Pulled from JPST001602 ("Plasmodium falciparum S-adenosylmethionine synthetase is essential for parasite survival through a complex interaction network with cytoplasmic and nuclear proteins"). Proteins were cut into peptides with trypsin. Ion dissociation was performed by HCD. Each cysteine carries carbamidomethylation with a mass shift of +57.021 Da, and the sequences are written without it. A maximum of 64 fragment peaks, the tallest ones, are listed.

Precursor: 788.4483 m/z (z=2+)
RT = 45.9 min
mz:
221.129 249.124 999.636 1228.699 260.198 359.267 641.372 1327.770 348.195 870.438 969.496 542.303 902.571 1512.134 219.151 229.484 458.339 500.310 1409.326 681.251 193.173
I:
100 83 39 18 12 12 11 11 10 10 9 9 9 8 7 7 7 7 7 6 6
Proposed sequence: TFVNDPLSMLVVIK
Estimated confidence: 99%
Modifications: none; Calculated mass: 1574.8742 Da; Error: +5.0 ppm; Share of listed intensity explained: 84%; Backbone bonds with an ion: 7 of 13; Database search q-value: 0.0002; Observed mass: 1574.882 Da; Order not fixed by the main ion series: T1-F2, N4-D5, L7-L10, I13-K14
Ions assigned: a2 = 221.129, b2 = 249.124, y9 = 999.636, y11 = 1228.699, y2 = 260.198, y3 = 359.267, int. PLSMLV = 641.372, y12 = 1327.770, b3 = 348.195, int. PLSML = 542.303, y8 = 902.571, y4 = 458.339, y9++ = 500.310